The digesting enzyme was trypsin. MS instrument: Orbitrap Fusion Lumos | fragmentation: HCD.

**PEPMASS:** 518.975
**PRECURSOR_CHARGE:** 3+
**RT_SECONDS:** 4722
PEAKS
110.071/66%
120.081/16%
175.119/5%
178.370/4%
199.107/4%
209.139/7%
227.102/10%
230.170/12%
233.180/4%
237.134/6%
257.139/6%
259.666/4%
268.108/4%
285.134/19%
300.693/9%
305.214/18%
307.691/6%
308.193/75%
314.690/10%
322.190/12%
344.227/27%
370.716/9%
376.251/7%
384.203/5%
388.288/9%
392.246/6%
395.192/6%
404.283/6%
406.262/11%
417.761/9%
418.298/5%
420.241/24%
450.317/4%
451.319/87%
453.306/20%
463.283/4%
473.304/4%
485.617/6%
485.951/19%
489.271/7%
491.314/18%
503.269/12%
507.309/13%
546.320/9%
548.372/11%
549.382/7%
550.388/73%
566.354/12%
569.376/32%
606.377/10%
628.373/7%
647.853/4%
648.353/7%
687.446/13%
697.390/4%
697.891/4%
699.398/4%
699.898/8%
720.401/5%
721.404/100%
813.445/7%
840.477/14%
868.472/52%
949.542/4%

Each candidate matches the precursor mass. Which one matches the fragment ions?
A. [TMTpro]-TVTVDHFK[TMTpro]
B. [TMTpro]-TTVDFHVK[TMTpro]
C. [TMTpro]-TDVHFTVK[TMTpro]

[TMTpro]-TTVDFHVK[TMTpro], option B.

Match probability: 99%
Marked peaks: 110.071 = imm H; 120.081 = imm F; 209.139 = HV-CO internal; 237.134 = HV internal; 257.139 = FH-CO internal; 285.134 = FH internal; 305.214 = tag ion; 344.227 = y3++; 384.203 = FHV internal; 406.262 = b1; 417.761 = y4++; 451.319 = y1; 503.269 = b6++; 507.309 = b2; 550.388 = y2; 606.377 = b3; 687.446 = y3; 721.404 = b4; 840.477 = a5; 868.472 = b5; 949.542 = y5